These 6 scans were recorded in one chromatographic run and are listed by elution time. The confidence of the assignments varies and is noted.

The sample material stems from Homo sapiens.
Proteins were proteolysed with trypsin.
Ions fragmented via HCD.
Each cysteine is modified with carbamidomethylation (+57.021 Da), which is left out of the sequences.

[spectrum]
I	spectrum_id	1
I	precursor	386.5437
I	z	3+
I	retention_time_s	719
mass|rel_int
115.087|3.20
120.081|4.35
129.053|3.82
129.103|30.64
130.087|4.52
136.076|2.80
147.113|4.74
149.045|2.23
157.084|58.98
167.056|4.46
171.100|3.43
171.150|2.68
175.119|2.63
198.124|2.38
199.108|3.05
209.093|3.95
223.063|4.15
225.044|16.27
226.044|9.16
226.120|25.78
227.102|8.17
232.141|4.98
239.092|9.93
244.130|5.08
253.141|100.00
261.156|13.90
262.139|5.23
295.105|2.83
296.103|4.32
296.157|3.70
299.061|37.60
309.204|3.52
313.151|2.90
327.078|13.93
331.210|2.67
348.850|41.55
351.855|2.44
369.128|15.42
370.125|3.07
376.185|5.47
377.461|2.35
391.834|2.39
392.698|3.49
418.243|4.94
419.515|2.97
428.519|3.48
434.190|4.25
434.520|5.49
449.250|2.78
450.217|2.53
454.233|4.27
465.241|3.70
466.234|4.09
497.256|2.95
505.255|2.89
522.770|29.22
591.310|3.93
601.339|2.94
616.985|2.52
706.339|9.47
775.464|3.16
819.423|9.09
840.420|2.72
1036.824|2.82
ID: LPQLN(+0.98)SKDNK - near certain
Formula: C49H84N14O18 | Precursor error: +0.4 ppm | Precursor neutral mass: 1156.609 Da | Order taken from the database: P2-Q3, S6-K7
Peaks accounted for: y9(3+) at 348.850, y1-H2O at 129.103, y9(2+) at 522.770, y2 at 261.156, y6 at 706.339, y7 at 819.423, y3 at 376.185, y2-NH3 at 244.130, y1 at 147.113, y1-NH3 at 130.087, y5 at 591.310, y5(2+) at 296.157, y8-H2O(2+) at 465.241, b9-H2O(2+) at 497.256

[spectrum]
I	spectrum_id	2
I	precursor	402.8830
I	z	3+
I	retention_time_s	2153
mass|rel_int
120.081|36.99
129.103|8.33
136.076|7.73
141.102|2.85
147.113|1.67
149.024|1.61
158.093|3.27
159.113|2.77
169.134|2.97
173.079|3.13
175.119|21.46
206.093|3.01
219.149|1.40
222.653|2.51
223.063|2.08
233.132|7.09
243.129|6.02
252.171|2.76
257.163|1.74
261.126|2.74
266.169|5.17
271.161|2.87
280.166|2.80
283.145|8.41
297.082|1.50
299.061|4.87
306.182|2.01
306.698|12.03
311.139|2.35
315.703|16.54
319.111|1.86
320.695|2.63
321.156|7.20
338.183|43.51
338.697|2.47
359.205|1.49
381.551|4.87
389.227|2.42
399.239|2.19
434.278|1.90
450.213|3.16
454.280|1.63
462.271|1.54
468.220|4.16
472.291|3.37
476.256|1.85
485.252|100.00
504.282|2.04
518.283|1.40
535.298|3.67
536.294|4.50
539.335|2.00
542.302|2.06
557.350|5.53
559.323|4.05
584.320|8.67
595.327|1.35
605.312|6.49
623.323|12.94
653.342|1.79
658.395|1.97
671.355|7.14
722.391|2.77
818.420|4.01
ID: M(+15.99)LKFSVFYR - near certain
Formula: C58H87N13O13S | Precursor error: +0.4 ppm | Precursor neutral mass: 1205.627 Da | Order taken from the database: M1-L2
Peaks accounted for: y3 at 485.252, y2 at 338.183, immonium F at 120.081, y1 at 175.119, b5 at 623.323, y4 at 584.320, internal FY-CO at 283.145, immonium Y at 136.076, y2-NH3 at 321.156, y5 at 671.355, a2 at 233.132, b5-H2O at 605.312, y3(2+) at 243.129, precursor-CH4SO(3+) at 381.551, b4 at 536.294, y3-NH3 at 468.220, b5-CH4SO at 559.323, y6 at 818.420, b4-CH4SO at 472.291, y1-NH3 at 158.093, b6 at 722.391, b2 at 261.126, internal FY at 311.139, b6-CH4SO at 658.395, y5-H2O at 653.342, internal KFSV at 462.271, b4-H2O at 518.283, a5 at 595.327

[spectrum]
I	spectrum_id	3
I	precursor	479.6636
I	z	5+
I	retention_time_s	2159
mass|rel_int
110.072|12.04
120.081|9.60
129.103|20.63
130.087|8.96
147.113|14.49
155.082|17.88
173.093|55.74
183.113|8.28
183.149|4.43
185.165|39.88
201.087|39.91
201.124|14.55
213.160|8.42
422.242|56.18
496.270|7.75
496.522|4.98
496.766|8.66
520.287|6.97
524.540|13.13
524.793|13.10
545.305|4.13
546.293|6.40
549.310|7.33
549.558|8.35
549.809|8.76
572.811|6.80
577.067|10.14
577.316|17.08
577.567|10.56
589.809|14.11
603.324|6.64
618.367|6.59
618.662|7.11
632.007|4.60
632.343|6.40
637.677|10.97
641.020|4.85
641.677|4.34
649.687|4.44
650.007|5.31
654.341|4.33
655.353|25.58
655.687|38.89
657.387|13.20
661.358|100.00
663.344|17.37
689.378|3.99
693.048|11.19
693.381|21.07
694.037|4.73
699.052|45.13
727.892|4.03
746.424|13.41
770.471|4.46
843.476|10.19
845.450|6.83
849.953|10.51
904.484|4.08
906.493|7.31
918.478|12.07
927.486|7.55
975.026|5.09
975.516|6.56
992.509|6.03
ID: AEVIAGRMLKFSVFYRNQHK - near certain
Formula: C109H172N32O27S | Precursor error: +1.1 ppm | Precursor neutral mass: 2393.282 Da | Order taken from the database: A1-E2, G6-K10, F14-H19
Peaks accounted for: y16(3+) at 661.358, a2 at 173.093, y17(3+) at 699.052, b2 at 201.087, internal VI-CO at 185.165, b13-NH3(2+) at 693.381, y1-H2O at 129.103, y10(2+) at 663.344, y1 at 147.113, y9(2+) at 589.809, immonium H at 110.072, y15(3+) at 637.677, immonium F at 120.081, y1-NH3 at 130.087, internal VI at 213.160, y8(2+) at 546.293, y7 at 992.509, y10-H2O(2+) at 654.341

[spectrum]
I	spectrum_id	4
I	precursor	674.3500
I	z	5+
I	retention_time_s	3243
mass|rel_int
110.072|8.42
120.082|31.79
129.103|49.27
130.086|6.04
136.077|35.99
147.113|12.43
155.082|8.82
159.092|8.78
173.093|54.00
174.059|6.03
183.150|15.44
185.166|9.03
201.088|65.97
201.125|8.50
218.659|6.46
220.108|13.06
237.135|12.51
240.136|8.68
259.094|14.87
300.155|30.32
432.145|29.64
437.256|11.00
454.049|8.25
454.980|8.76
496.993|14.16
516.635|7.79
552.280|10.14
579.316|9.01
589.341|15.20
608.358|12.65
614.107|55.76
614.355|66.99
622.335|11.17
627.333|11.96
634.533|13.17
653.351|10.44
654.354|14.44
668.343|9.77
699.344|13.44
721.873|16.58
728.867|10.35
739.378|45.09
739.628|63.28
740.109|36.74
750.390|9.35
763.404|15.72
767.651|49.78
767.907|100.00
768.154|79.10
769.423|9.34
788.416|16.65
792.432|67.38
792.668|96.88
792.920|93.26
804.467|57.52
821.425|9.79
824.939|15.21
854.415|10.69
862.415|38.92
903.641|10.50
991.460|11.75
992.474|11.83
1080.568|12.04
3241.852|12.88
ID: AEVIAGRMLKFSVFYRNQHKEYFDYVR with an M+1 precursor - likely / AEVIAGRMLKFSVFYRN(+0.98)QHKEYFDYVR - long shot
Deamidation and a 13C precursor both add about 1 Da.
Precursor neutral mass: 3366.714 Da (M+1 peak)
Peaks accounted for, assuming the first: b2 at 201.088, a2 at 173.093, y6 at 862.415, immonium Y at 136.077, immonium F at 120.082, b3 at 300.155, y5 at 699.344, y7 at 991.460, y3 at 437.256, y4 at 552.280, immonium H at 110.072

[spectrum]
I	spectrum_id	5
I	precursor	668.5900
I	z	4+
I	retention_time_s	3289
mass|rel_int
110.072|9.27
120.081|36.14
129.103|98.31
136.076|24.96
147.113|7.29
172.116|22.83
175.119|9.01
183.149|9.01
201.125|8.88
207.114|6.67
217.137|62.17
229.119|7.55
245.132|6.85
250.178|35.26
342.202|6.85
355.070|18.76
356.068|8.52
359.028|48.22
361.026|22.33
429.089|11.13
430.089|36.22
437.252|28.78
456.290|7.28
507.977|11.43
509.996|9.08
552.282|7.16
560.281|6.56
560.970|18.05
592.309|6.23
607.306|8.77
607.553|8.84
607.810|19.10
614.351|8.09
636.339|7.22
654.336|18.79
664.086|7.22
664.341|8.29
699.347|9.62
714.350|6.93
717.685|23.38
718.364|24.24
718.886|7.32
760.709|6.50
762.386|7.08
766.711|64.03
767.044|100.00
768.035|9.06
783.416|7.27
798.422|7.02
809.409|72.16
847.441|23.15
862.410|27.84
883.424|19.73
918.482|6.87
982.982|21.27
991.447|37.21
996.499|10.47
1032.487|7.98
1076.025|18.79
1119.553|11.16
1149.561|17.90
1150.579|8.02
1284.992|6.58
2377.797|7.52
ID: MLKFSVFYRNQHKEYFDYVR with an M+1 precursor - very likely
Formula: C126H180N32O31S | Precursor neutral mass: 2670.331 Da (M+1 peak) | Order taken from the database: M1-L2, S5-V6, F7-H12, Y18-V19
Peaks accounted for: y17(3+) iso1 at 767.044, y18(3+) at 809.409, y17(3+) at 766.711, a2 at 217.137, y7 at 991.447, immonium F at 120.081, y3 at 437.252, y6 at 862.410, immonium Y at 136.076, y16(3+) at 717.685, y14(2+) at 982.982, y16(2+) at 1076.025, y17(2+) at 1149.561, y8 at 1119.553, y5 at 699.347, immonium H at 110.072, y1 at 175.119, y18(4+) iso1 at 607.553, y18(4+) at 607.306, precursor-NH3(4+) iso1 at 664.341, precursor-NH3(4+) at 664.086, y4 at 552.282, b2 at 245.132, y8(2+) at 560.281

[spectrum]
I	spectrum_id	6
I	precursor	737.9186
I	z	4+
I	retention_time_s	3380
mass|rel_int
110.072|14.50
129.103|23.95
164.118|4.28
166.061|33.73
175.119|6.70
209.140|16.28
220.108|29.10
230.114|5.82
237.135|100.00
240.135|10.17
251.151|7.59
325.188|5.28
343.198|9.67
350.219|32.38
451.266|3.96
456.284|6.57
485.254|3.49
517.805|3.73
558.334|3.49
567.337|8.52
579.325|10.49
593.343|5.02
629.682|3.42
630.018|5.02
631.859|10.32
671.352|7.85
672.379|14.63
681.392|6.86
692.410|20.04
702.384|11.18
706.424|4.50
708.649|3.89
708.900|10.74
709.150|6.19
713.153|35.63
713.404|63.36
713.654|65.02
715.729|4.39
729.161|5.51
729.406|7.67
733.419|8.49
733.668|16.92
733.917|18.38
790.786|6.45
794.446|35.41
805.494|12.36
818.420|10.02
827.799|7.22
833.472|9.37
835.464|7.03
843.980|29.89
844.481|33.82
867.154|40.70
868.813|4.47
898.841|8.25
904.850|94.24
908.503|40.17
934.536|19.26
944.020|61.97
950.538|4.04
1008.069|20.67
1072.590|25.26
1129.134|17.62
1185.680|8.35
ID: VHLTQLLEKAEVIAGRMLKFSVFYR - near certain
Formula: C137H222N36O34S | Precursor error: -0.6 ppm | Precursor neutral mass: 2947.645 Da | Order taken from the database: I13-A14, G15-K19, S21-V22, F23-Y24
Peaks accounted for: b2 at 237.135, y23(3+) at 904.850, y24(4+) iso2 at 713.654, y24(4+) iso1 at 713.404, y16(2+) at 944.020, y22(3+) at 867.154, y15(2+) at 908.503, y24(4+) at 713.153, y13(2+) at 794.446, y14(2+) iso1 at 844.481, b3 at 350.219, y14(2+) at 843.980, y18(2+) at 1072.590, y17(2+) at 1008.069, b6 at 692.410, b8 at 934.536, precursor-NH3(4+) iso1 at 733.917, y19(2+) at 1129.134, precursor-NH3(4+) at 733.668, a2 at 209.140, y17(3+) at 672.379, immonium H at 110.072, b7 at 805.494, y11(2+) at 702.384, b5 at 579.325, b11(2+) at 631.859, y6 at 818.420, internal LTQ at 343.198, y21(3+) at 833.472, b10(2+) at 567.337, precursor-H2O(4+) at 733.419, y20(2+) at 1185.680, y5 at 671.352, internal HL at 251.151, y14-NH3(2+) at 835.464, b12(2+) at 681.392, y1 at 175.119, internal LTQL at 456.284, y20(3+) at 790.786, internal TQ at 230.114, internal LTQ-H2O at 325.188, y16(3+) iso1 at 630.018, y24(3+) at 950.538, b4 at 451.266, y3 at 485.254, b10-H2O(2+) at 558.334, y16(3+) at 629.682